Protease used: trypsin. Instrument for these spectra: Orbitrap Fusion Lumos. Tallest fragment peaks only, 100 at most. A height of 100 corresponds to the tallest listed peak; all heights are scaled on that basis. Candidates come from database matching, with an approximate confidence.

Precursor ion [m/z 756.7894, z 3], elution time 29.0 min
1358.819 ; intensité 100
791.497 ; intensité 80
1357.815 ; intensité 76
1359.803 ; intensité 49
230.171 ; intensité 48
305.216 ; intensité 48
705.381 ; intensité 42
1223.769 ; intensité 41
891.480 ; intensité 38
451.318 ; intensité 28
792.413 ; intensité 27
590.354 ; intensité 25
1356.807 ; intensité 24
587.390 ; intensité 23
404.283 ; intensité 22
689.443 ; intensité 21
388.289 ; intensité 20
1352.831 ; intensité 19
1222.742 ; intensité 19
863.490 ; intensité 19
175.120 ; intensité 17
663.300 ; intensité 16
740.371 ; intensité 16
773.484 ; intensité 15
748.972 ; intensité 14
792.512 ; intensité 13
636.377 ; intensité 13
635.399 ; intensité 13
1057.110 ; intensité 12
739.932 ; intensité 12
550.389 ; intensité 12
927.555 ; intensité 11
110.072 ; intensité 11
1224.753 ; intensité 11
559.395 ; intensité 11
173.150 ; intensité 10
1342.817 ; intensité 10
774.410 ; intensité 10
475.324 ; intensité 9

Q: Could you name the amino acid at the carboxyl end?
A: Residue: lysine (K).

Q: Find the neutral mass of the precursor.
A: Result 2267.346 Da; calc: (m/z − 1.00728) × 3.

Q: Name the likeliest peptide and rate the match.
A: [+304.2071]-VADDSVPGK[+304.2071]PGSVK[+304.2071] [confident]

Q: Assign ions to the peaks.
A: tag ion 305.22 | b1 404.28 | y1 451.32 | b2 475.32 | y2 550.39 | int(PGK[+304.2071]) 587.39 | b3 590.35 | y8^2 689.44 | b4 705.38 | y5-H2O 773.48 | b5-H2O 774.41 | y5 791.50 | b5 792.41 | a6 863.49 | b6 891.48

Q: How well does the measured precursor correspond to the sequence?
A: The error is +6.9 ppm relative to the theoretical m/z of 756.7842.

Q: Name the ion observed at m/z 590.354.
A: The ion b3 gives the peak at m/z 590.354; it corresponds to the first 3 residues (VAD), charge 1+.

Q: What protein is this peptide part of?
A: Telomerase-binding protein EST1A (Smg6, P61406), residues 228 to 241.